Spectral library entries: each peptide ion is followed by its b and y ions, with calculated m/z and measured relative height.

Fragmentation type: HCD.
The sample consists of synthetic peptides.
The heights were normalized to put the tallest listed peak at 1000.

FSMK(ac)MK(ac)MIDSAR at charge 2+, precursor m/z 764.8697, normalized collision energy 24
#1 (175.119; 80) <y1>
#2 (235.108; 80) <b2>
#3 (246.156; 50) <y2>
#4 (333.188; 180) <y3>
#5 (448.215; 400) <y4>
#6 (536.254; 260) <b4>
#7 (561.299; 290) <y5>
#8 (582.299; 420) <y9^2+>
#9 (647.819; 660) <y10^2+>
#10 (667.294; 140) <b5>
#11 (691.335; 160) <y11^2+>
#12 (692.340; 570) <y6>
#13 (837.400; 130) <b6>
#14 (862.445; 640) <y7>
#15 (968.440; 120) <b7>
#16 (993.486; 1000) <y8>
#17 (1081.524; 90) <b8>
#18 (1163.591; 270) <y9>
#19 (1196.551; 30) <b9>
#20 (1294.632; 90) <y10>

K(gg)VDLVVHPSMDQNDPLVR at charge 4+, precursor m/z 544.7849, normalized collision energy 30
#1 (175.119; 110) <y1>
#2 (242.666; 220) <y4^2+>
#3 (274.187; 120) <y2>
#4 (300.179; 10) <y5^2+>
#5 (342.214; 90) <b2>
#6 (387.271; 180) <y3>
#7 (453.264; 40) <b7^2+>
#8 (457.241; 50) <b3>
#9 (484.324; 1000) <y4>
#10 (564.939; 10) <b14^3+>
#11 (570.325; 60) <b4>
#12 (599.351; 90) <y5>
#13 (610.826; 70) <b10^2+>
#14 (668.340; 260) <b11^2+>
#15 (713.394; 70) <y6>
#16 (732.369; 130) <b12^2+>
#17 (768.461; 50) <b6>
#18 (789.391; 30) <b13^2+>
#19 (846.904; 20) <b14^2+>
#20 (905.520; 90) <b7>

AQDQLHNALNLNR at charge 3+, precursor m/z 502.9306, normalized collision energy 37
#1 (175.119; 515) <y1>
#2 (200.103; 273) <b2>
#3 (289.162; 121) <y2>
#4 (402.246; 151) <y3>
#5 (476.260; 424) <y8^2+>
#6 (516.289; 515) <y4>
#7 (532.802; 91) <y9^2+>
#8 (596.831; 61) <y10^2+>
#9 (629.373; 364) <y5>
#10 (654.344; 121) <y11^2+>
#11 (693.331; 30) <b6>
#12 (700.410; 485) <y6>
#13 (814.453; 1000) <y7>
#14 (951.512; 394) <y8>
#15 (1064.596; 121) <y9>

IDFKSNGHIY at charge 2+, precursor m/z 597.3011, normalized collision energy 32
#1 (182.081; 550) <y1>
#2 (229.118; 550) <b2>
#3 (295.165; 390) <y2>
#4 (409.711; 160) <y7^2+>
#5 (432.224; 90) <y3>
#6 (450.222; 950) <b8^2+>
#7 (483.246; 540) <y8^2+>
#8 (489.246; 90) <y4>
#9 (506.764; 170) <b9^2+>
#10 (540.759; 320) <y9^2+>
#11 (603.289; 50) <y5>
#12 (690.321; 770) <y6>
#13 (762.378; 180) <b7>
#14 (818.416; 270) <y7>
#15 (899.437; 1000) <b8>
#16 (965.484; 300) <y8>
#17 (1080.511; 270) <y9>

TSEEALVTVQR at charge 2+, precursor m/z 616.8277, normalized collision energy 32
#1 (175.119; 120) <y1>
#2 (189.087; 220) <b2>
#3 (303.178; 100) <y2>
#4 (318.130; 100) <b3>
#5 (402.246; 150) <y3>
#6 (447.172; 80) <b4>
#7 (503.294; 840) <y4>
#8 (518.209; 100) <b5>
#9 (602.362; 1000) <y5>
#10 (631.293; 50) <b6>
#11 (715.446; 810) <y6>
#12 (786.483; 790) <y7>
#13 (915.526; 590) <y8>
#14 (1044.568; 330) <y9>
#15 (1131.600; 50) <y10>

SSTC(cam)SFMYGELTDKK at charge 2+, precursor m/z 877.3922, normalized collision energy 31
#1 (147.113; 150) <y1>
#2 (175.071; 150) <b2>
#3 (275.208; 480) <y2>
#4 (276.119; 50) <b3>
#5 (390.235; 200) <y3>
#6 (436.150; 70) <b4>
#7 (491.282; 360) <y4>
#8 (523.182; 50) <b5>
#9 (604.366; 270) <y5>
#10 (616.305; 40) <y10^2+>
#11 (659.821; 40) <y11^2+>
#12 (670.250; 70) <b6>
#13 (733.409; 100) <y6>
#14 (739.836; 260) <y12^2+>
#15 (790.430; 760) <y7>
#16 (801.291; 60) <b7>
#17 (833.876; 90) <y14^2+>
#18 (953.494; 1000) <y8>
#19 (1084.534; 780) <y9>
#20 (1231.603; 580) <y10>
#21 (1318.635; 620) <y11>
#22 (1478.665; 200) <y12>
#23 (1579.713; 60) <y13>